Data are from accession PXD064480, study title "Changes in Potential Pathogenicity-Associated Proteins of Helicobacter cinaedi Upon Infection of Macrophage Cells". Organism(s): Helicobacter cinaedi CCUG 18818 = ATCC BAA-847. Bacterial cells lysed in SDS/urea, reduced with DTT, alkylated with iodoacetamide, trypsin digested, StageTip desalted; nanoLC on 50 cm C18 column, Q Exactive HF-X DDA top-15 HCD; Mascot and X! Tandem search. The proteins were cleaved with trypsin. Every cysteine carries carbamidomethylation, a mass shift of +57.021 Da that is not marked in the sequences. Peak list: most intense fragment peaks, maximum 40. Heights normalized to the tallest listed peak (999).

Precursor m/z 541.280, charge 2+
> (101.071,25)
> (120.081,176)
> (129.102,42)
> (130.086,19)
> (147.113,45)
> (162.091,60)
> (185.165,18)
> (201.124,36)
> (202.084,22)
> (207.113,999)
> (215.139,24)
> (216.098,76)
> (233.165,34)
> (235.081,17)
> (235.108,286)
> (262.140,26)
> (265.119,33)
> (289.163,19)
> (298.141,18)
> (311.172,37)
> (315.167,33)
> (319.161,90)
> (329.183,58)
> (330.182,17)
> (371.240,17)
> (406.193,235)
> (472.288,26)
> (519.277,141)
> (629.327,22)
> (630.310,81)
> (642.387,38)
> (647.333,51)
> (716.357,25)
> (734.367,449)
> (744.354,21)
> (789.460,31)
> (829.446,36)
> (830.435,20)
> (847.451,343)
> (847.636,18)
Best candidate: SFLSQLSGDK
Est. probability: 99%
Molecular formula: C47H76N12O17
Cleavages seen: 8 of 9
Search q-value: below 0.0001
Protein: Chaperone protein HtpG (htpG, A0AAI8MM16)
Protein's organism: Helicobacter cinaedi
Neutral mass: 1080.545 Da
Annotated peaks: 101.07 [immonium Q], 120.08 [immonium F], 129.10 [y1-H2O+], 130.09 [y1-NH3+], 147.11 [y1+], 201.12 [int. LS], 207.11 [a2+], 216.10 [int. SQ], 235.11 [b2+], 262.14 [y2+], 311.17 [int. LSQ-H2O], 315.17 [y6-H2O++], 319.16 [y3+], 329.18 [int. LSQ], 330.18 [b3-H2O+], 406.19 [y4+], 519.28 [y5+], 629.33 [y6-H2O+], 630.31 [y6-NH3+], 647.33 [y6+], 716.36 [y7-H2O+], 734.37 [y7+], 829.45 [y8-H2O+], 847.45 [y8+]